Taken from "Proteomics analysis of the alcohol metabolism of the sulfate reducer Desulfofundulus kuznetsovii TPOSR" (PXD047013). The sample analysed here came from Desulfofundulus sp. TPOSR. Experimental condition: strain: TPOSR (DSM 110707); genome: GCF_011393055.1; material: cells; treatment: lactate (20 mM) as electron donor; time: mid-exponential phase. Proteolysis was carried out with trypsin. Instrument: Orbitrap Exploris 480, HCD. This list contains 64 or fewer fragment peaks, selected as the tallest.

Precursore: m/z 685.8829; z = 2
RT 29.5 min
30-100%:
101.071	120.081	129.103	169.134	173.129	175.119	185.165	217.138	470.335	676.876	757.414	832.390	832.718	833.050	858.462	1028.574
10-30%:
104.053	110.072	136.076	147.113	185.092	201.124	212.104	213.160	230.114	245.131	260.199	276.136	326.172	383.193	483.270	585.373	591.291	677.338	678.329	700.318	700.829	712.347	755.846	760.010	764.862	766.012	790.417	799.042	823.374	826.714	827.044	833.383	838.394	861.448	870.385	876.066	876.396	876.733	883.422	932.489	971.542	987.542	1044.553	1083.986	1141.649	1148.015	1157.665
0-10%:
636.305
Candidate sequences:
- QTLGLTGDDPLIK | very strong
Modified residues: none; Matched intensity: 34%; Bonds covered: 8 of 12; Protein: Probable GTP-binding protein EngB (engB, A0A1M6FKR1); Protein positions: 161-173; Precursor neutral mass: 1369.751 Da
Peaks accounted for: 147.11 -> y1, 260.20 -> y2, 470.34 -> y4, 757.41 -> y7, 858.46 -> y8, 971.54 -> y9, 1028.57 -> y10, 1141.65 -> y11, 230.11 -> b2, 129.10 -> y1-H2O, 212.10 -> b2-H2O, 326.17 -> b3-NH3, 383.19 -> b4-NH3, 883.42 -> b9-H2O, 101.07 -> a1, 676.88 -> precursor-H2O(2+)